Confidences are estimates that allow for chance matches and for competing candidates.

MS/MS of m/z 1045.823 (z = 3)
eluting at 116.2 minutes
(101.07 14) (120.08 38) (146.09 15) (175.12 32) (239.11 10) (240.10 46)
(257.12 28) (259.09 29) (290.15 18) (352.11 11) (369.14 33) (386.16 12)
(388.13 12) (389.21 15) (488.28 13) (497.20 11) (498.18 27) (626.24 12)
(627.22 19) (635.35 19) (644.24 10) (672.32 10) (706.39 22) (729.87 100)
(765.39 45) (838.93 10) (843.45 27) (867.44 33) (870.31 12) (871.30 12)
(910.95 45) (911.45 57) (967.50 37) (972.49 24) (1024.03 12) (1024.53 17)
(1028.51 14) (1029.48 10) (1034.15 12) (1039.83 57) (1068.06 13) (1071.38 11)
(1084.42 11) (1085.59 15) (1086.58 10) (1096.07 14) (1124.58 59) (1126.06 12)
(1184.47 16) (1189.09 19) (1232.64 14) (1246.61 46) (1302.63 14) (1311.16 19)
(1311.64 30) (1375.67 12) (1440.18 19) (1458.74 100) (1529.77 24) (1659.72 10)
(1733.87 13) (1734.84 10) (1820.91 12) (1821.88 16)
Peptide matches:
* QQEEEN(+0.98)EGGSILSGFAPEFLEHAFVVDR, 98%
Modifications: deamidation on N6; Observed mass: 3134.447 Da
Peak annotations:
mz,ion
729.87,y(12)^2
1458.74,y(12)
1124.58,y(21)^2
911.45,y(16)^2 iso1
1039.83,parent-18^3
240.10,b(2)-17
1246.61,y(23)^2
765.39,y(13)^2
910.95,y(16)^2
120.08,imm(F)
967.50,y(17)^2
867.44,y(15)^2
369.14,b(3)-17
175.12,y(1)
259.09,int(EE)
257.12,b(2)
843.45,y(7)
498.18,b(4)-17
1529.77,y(13)
972.49,y(8)
706.39,y(6)
1440.18,y(26)^2
627.22,b(5)-17
1189.09,y(22)^2
635.35,y(5)
290.15,y(2)
1024.53,y(18)^2 iso1
1184.47,b(11)-18
389.21,y(3)
1085.59,y(9)
101.07,a(1)
1232.64,y(10)
1096.07,y(20)^2
1302.63,y(24)-17^2
1733.87,y(15)
488.28,y(4)
870.31,b(7)-18
1820.91,y(16)
1024.03,y(18)^2
626.24,b(5)-18
388.13,int(EEE)
386.16,b(3)
871.30,b(7)-17
1375.67,y(25)^2
497.20,b(4)-18
1071.38,b(10)-18
239.11,b(2)-18
838.93,y(14)^2
1659.72,b(16)-18
644.24,b(5)

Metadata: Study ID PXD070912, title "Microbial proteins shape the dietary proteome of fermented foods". The sample: material: tempeh; extract: SDS lysate, S-Trap tryptic peptides. Protease: trypsin. MS/MS on Orbitrap Exploris 480, fragmentation by HCD.